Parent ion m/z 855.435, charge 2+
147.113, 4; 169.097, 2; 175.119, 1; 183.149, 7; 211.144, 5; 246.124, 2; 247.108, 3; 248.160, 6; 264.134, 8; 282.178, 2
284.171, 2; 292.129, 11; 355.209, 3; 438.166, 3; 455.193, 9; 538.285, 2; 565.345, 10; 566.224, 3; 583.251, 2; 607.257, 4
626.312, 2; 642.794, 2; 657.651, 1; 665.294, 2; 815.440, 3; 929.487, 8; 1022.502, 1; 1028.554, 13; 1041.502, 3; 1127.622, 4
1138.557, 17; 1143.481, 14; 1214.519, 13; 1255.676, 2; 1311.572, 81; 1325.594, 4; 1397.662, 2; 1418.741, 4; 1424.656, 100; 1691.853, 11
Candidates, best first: {"QYYQVVNSYPLAHK": "99%"}
Modifications: none | Intensity explained: 24% | Bond coverage: 10 of 13 | Neutral mass: 1708.855 Da | Order not fixed by the main ion series: Q1-Y2, S8-Y9, P10-L11
Ions assigned:
| m/z | ion |
|---|---|
| 147.113 | y1 |
| 264.134 | a2 |
| 284.171 | y2 |
| 292.129 | b2 |
| 355.209 | y3 |
| 438.166 | b3-NH3 |
| 455.193 | b3 |
| 565.345 | y5 |
| 566.224 | b4-NH3 |
| 583.251 | b4 |
| 665.294 | b5-NH3 |
| 815.440 | y7 |
| 929.487 | y8 |
| 1028.554 | y9 |
| 1127.622 | y10 |
| 1255.676 | y11 |
| 1418.741 | y12 |

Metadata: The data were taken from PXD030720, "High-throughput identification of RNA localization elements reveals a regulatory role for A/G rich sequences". The sample is from Mus musculus. Sample conditions: material: RNA pull-down eluate from differentiated neuronal cell lysate; extract: desthiobiotinylated RNA affinity purification. Proteolysis: trypsin. What were the spectra measured on? Q Exactive HF. Peaks come from MaxQuant's processed lists, in which most multiply charged fragments are given as 1+.